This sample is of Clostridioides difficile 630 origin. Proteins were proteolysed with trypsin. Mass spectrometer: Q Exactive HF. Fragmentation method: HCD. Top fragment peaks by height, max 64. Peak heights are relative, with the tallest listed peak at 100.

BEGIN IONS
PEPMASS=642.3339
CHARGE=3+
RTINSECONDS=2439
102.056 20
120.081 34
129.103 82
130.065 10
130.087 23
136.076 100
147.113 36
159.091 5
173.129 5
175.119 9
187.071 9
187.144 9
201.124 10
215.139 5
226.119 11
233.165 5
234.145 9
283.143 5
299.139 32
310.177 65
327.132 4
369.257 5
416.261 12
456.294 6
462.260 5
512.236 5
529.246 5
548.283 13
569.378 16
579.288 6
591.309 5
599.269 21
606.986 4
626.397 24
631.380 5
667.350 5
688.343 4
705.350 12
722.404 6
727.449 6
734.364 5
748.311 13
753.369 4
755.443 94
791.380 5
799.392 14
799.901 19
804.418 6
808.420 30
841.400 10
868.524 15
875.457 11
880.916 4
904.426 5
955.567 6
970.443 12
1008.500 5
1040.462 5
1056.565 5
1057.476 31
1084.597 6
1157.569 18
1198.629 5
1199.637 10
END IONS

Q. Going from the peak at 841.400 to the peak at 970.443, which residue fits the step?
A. The interval measures 129.043 and matches glutamate (E), residue mass 129.043.

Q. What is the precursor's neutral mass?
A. It comes to 1923.980 Da, via (m/z − 1.00728) × 3.

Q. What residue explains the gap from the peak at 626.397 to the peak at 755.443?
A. It works out to 129.046, which fits glutamate (E) (residue mass 129.043).

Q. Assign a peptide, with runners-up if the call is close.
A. {"RLVSLGEISENKSSDYK": "fairly high"}

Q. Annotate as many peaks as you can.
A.
ion	m/z
Imm-E	102.056
y1-H2O	129.103
y1-NH3	130.087
Imm-Y	136.076
y1	147.113
int. SL-CO	173.129
int. GE	187.071
int. SL	201.124
y2	310.177
b3	369.257
b4	456.294
y4	512.236
y9 2+	529.246
b5	569.378
b11-NH3 2+	591.309
y5	599.269
b6	626.397
a7	727.449
b7	755.443
b15-NH3 2+	799.901
b15 2+	808.420
y7	841.400
b8	868.524
b9	955.567
y8	970.443
y9-NH3	1040.462
y9	1057.476
b10	1084.597
b11	1198.629